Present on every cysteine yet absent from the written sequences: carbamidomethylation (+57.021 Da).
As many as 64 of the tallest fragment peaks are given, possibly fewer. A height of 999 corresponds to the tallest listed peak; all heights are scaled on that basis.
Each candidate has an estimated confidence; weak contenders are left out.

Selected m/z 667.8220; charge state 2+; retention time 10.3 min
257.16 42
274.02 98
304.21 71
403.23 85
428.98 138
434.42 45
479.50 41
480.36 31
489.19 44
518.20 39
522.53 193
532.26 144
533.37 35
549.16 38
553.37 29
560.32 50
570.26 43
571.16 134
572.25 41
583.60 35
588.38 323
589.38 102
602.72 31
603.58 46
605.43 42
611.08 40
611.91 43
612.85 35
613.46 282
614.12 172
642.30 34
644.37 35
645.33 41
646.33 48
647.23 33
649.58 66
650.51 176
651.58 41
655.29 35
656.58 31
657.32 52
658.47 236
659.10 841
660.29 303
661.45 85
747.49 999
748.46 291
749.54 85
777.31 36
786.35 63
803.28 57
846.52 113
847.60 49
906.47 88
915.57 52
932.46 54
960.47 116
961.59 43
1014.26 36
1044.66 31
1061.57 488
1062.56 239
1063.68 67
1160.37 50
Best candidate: LCTNVSGAEVER
Certainty: very high
Elemental formula: C53H91N17O21S; Theoretical neutral mass: 1333.6296 Da; Precursor mass error: -0.1 ppm; Share of listed intensity explained: 64%; Bond coverage: 7 of 11; Source protein: mitochondrial processing peptidase (LEL_01164, A0A168KFD7); Precursor neutral mass: 1333.629 Da; Order not fixed by the main ion series: L1-C2, S6-A8, E11-R12
What each peak is: y7 747.49 | precursor-H2O²⁺ 659.10 | y10 1061.57 | b5 588.38 | y7+i 748.46 | y10+i 1062.56 | y10-H2O²⁺ 522.53 | y4 532.26 | b5-NH3 571.16 | y9 960.47 | y8 846.52 | b5+i 589.38 | b2 274.02 | y3 403.23 | y2 304.21 | b8-NH3 786.35 | b8 803.28 | b9 932.46 | b6-H2O 657.32 | a5 560.32 | y8+i 847.60 | b4 489.19 | b5-H2O 570.26 | y9+i 961.59 | b5-NH3+i 572.25 | y4+i 533.37 | y6-H2O 642.30

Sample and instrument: Protease: trypsin. Data were collected on LTQ Orbitrap. MS2 resolution: low (0.5 m/z tolerance).